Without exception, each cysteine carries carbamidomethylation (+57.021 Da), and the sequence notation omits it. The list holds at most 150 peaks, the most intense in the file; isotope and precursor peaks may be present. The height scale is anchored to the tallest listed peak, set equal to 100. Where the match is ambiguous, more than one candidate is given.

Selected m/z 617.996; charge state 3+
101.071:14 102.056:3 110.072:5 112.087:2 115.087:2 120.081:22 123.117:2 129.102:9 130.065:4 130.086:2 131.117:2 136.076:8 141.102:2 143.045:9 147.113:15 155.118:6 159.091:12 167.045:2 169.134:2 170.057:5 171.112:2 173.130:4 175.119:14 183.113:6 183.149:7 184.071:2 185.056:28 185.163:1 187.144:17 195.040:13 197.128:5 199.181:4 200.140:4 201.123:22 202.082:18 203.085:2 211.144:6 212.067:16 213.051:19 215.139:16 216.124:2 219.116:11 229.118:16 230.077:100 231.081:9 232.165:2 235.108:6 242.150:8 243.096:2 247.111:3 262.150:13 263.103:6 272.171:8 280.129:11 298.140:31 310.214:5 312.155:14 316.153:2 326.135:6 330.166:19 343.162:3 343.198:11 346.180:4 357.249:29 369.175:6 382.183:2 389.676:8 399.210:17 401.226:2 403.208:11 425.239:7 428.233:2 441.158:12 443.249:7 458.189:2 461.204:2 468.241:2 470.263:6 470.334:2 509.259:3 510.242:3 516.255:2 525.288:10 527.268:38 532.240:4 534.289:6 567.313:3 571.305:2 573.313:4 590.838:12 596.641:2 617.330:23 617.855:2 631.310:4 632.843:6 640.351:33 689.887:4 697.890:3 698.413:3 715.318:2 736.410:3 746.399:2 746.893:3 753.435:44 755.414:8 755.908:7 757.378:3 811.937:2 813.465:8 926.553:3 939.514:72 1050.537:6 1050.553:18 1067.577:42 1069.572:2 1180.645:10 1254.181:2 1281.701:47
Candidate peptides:
1. DNIDITLQWLIQHSR, almost certain
Modified residues: none
Taxon: Danio rerio
Neutral mass: 1850.966 Da
Peak labels: 101.071: imm(Q); 110.072: imm(H); 112.087: imm(R-NH3); 159.091: imm(W); 175.119: y(1); 187.144: int(IT-CO); 197.128: int(IT-H2O); 201.123: int(ID-CO); 202.082: a(2); 203.085: a(2) iso1; 212.067: b(2)-H2O; 213.051: b(2)-NH3; 215.139: int(IT); 229.118: int(ID); 230.077: b(2); 231.081: b(2) iso1; 242.150: int(LQ); 262.150: y(2); 312.155: int(DIT-H2O); 326.135: b(3)-NH3; 330.166: int(DIT); 343.162: b(3); 343.198: int(TLQ); 382.183: y(3)-NH3; 399.210: y(3); 441.158: b(4)-NH3; 443.249: int(IDIT); 458.189: b(4); 470.263: y(7)^2; 509.259: y(4)-H2O; 510.242: y(4)-NH3; 525.288: y(8)-H2O^2; 527.268: y(4); 534.289: y(8)^2; 590.838: y(9)^2; 632.843: y(10)-NH3^2; 640.351: y(5); 697.890: y(11)^2; 736.410: y(6)-NH3; 746.399: y(12)-H2O^2; 746.893: y(12)-NH3^2; 753.435: y(6); 755.414: y(12)^2; 939.514: y(7); 1050.553: y(8)-NH3; 1067.577: y(8); 1180.645: y(9); 1281.701: y(10)

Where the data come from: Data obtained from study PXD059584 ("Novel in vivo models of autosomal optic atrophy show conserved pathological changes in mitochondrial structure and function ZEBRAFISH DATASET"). Sample organism: Danio rerio. Sample details: material: larval heads. Proteins were digested with trypsin. Acquisition instrument: Q Exactive. These are deconvoluted peaks, so an ion of higher charge, the precursor included, can appear at its 1+ m/z.